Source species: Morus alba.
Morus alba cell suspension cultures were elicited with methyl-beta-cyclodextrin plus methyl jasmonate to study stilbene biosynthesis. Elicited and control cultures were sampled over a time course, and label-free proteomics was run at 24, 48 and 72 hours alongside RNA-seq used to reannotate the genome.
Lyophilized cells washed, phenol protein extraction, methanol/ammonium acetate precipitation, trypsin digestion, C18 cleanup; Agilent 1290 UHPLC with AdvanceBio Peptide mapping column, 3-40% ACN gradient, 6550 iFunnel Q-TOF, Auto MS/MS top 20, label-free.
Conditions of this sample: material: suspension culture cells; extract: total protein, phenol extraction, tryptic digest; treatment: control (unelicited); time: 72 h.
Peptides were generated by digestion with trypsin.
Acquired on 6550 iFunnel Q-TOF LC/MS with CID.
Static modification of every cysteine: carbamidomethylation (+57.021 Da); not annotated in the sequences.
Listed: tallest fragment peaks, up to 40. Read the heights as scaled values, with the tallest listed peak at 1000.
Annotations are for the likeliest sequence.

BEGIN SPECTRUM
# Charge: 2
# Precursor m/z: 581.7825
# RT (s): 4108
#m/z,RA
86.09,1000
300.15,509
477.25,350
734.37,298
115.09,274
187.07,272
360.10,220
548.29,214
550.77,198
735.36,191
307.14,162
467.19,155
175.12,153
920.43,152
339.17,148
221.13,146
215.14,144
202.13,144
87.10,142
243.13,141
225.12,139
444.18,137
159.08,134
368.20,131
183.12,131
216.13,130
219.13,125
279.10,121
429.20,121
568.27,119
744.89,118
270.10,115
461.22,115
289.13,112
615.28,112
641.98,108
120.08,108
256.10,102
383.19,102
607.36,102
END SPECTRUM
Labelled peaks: 307.14 is y2 | 477.25 is y4 | 548.29 is y5 | 734.37 is y6 | 920.43 is y8 | 300.15 is b3 | 429.20 is b4 | 615.28 is b5 | 289.13 is y2-H2O | 225.12 is b2-H2O | 215.14 is a2 | 187.07 is GE internal | 444.18 is GEWA internal | 86.09 is imm. L/I
Candidates:
  [+27.9949]-TLGEWAGLCK (probable, 90%)
Elemental formula: C51H79N13O16S | Theoretical neutral mass: 1161.5488 Da | Matched intensity: 50% | Neutral mass: 1161.550 Da | Order taken from the database: T1-L2, G7-L8, C9-K10